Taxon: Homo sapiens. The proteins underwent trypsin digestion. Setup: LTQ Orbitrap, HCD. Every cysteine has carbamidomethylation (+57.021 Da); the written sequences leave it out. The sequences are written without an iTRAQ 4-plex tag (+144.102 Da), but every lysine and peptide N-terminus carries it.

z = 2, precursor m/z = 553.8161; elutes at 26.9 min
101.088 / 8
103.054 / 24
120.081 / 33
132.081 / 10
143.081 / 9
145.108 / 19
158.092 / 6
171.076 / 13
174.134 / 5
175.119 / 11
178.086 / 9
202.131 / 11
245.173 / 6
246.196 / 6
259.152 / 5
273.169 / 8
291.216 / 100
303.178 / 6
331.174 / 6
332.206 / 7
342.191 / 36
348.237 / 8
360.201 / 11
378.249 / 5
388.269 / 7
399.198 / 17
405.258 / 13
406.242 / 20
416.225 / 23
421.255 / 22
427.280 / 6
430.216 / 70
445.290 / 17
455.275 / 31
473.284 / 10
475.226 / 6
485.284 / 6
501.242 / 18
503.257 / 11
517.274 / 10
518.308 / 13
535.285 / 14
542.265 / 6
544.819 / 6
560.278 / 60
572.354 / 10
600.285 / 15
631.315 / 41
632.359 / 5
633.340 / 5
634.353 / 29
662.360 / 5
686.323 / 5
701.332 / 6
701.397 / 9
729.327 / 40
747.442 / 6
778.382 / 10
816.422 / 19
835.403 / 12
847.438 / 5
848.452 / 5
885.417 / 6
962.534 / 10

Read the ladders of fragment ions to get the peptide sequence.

Since the precursor at m/z 553.8161 has charge 2+, its neutral mass is 1105.618 Da.

y ladder, starting at 19.018 for water plus a proton, read from the C-terminus:
y1 291.216: +272.198 = K(+144.10)
y2 406.242: +115.026 = D
y3 535.285: +129.043 = E
y4 634.353: +99.068 = V
y5 747.442: +113.089 = L/I
End of the y ladder to MH+: 359.18 = a gap that may be N + T, or Q + S, after taking off the terminal +144.10 (this step gives no order)

The b-ion series, read from the N-terminus, with a start of 1.007 (one proton):
b1 202.131: +201.124 = G with the terminal +144.10
b2 273.169: +71.038 = A
b3 360.201: +87.032 = S
b4 473.284: +113.083 = L/I
b5 572.354: +99.070 = V
b6 701.397: +129.043 = E
b7 816.422: +115.025 = D
(MH+ - H2O) less the final b ion: 272.19 = K(+144.10)

Peptide: GASIVEDK | calculated mass: 1105.622 Da. Note that the steps do not separate L from I.

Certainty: almost certain, 99%
Assignments:
y1	291.216
y2	406.242
y3	535.285
y4	634.353
y5	747.442
b1	202.131
b2	273.169
b3	360.201
b4	473.284
b5	572.354
b6	701.397
b7	816.422
y3-H2O	517.274
b3-H2O	342.191
b4-H2O	455.275
a1	174.134
a2	245.173
a3	332.206
a4	445.290
precursor-H2O 2+	544.819
intact tag	145.108